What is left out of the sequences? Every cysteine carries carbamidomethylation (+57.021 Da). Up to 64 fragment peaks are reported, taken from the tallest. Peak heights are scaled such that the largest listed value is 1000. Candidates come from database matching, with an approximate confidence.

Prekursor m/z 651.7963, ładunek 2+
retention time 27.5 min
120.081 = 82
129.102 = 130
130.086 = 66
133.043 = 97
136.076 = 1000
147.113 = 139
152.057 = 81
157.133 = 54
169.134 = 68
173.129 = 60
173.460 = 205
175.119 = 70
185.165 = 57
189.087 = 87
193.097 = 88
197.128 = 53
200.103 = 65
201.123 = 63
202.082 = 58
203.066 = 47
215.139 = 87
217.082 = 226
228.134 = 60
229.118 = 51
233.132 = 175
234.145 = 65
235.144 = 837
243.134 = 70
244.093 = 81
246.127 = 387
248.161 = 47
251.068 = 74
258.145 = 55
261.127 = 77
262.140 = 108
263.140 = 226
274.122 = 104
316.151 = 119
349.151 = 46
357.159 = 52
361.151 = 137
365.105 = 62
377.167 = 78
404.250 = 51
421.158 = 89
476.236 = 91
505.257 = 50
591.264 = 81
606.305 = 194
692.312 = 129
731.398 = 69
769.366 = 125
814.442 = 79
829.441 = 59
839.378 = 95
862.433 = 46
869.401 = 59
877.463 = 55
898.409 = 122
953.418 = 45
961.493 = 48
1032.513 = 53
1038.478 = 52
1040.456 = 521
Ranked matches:
1) YVSNFTDVDDK 0.99
Error: +0.4 ppm | Share of listed intensity explained: 53% | Bonds covered: 9 of 10 | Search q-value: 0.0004 | Order not shown by the fragments: Y1-V2
Ions assigned: 136.08 is imm. Y | 235.14 is a_2 | 1040.46 is y_9 | 217.08 is int(TD) | 263.14 is b_2 | 147.11 is y_1 | 129.10 is y_1-H2O | 692.31 is y_6 | 316.15 is int(TDV) | 262.14 is y_2 | 839.38 is y_7 | 476.24 is y_4 | 189.09 is int(TD-CO) | 120.08 is imm. F | 591.26 is y_5 | 377.17 is y_3 | 130.09 is y_1-NH3 | 202.08 is int(SN) | 349.15 is int(SNF) | 953.42 is y_8

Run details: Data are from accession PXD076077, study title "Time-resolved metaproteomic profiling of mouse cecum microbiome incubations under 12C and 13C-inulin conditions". The digesting enzyme was trypsin. The measurements used Orbitrap Fusion as the mass spectrometer and HCD for fragmentation.